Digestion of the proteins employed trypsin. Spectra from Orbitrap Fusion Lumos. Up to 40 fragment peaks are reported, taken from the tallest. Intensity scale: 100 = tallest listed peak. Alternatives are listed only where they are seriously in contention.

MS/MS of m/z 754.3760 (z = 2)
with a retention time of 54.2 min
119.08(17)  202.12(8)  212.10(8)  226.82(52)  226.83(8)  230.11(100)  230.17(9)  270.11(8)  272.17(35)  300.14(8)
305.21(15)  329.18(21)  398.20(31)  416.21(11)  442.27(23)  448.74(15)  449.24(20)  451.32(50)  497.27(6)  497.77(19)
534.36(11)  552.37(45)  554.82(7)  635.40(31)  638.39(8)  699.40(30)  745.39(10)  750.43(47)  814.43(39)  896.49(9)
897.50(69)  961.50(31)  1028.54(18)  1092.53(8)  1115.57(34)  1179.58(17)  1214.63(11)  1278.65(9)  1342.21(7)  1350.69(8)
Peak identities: 451.32 [y1 +K(tmtpro)], 552.37 [y2 +T], 699.40 [y3 +M(ox)], 814.43 [y4 +D], 961.50 [y5 +F], 1092.53 [y6 +M], 1179.58 [y7 +S], 1278.65 [y8 +V], 230.11 [b2 +TQ], 329.18 [b3 +V], 416.21 [b4 +S], 534.36 [y2-18], 635.40 [y3-64], 750.43 [y4-64], 897.50 [y5-64], 1028.54 [y6-64], 1115.57 [y7-64], 1214.63 [y8-64], 212.10 [b2-18], 398.20 [b4-18], 202.12 [a2], 305.21 [intact tag]
Leading candidate: TQVSMFDM(ox)TK(tmtpro), 0.99
Formula: C58[13C]7H107N13[15N]2O21S2
Calculated monoisotopic mass: 1506.7383 Da
Intensity explained: 71%
Cleavages seen: 8 of 9
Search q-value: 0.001
Protein match: DM2 domain-containing protein (Bd1337, Q6MNC2)
Measured neutral mass: 1506.737 Da